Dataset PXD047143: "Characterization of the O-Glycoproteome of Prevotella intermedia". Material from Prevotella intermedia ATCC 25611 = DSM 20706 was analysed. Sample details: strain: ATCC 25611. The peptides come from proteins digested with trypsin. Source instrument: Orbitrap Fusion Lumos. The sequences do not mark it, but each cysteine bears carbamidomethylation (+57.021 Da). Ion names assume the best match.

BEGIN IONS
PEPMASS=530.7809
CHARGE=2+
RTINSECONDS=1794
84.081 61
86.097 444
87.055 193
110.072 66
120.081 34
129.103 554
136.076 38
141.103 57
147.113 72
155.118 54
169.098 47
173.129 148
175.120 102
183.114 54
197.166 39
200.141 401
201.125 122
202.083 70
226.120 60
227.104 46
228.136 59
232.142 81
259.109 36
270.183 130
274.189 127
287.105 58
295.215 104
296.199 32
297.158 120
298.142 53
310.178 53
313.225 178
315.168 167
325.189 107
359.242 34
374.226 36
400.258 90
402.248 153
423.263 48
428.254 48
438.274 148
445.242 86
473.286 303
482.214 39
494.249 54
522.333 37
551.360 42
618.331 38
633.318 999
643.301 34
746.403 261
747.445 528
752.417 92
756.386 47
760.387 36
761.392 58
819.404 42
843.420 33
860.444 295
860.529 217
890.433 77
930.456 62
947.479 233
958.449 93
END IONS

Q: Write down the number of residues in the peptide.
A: 10 residues in total.

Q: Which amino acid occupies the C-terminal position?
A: R = arginine.

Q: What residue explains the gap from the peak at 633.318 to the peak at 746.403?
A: Gap: 113.085 | Match: leucine or isoleucine (L/I) | Residue mass: 113.084

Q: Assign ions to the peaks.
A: 633.318 y6, 86.097 imm L/I, 473.286 y5, 860.444 y8, 746.403 y7, 947.479 y9, 87.055 imm N, 315.168 b3, 402.248 y4, 173.129 a2, 201.125 b2, 297.158 b3-H2O, 175.120 y1, 400.258 a4, 232.142 y2, 202.083 internal SN, 930.456 y9-NH3, 228.136 internal NI, 183.114 b2-H2O, 298.142 b3-NH3, 428.254 b4, 843.420 y8-NH3

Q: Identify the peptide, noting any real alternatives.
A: LSNICAGIGR
ID confidence: high, 99%
Looks chimeric with: AKLPQVIYK (2+), giving 147.113 y1, 200.141 b2, 310.178 y2, 313.225 b3, 423.263 y3, 522.333 y4, 747.445 y6, 860.529 y7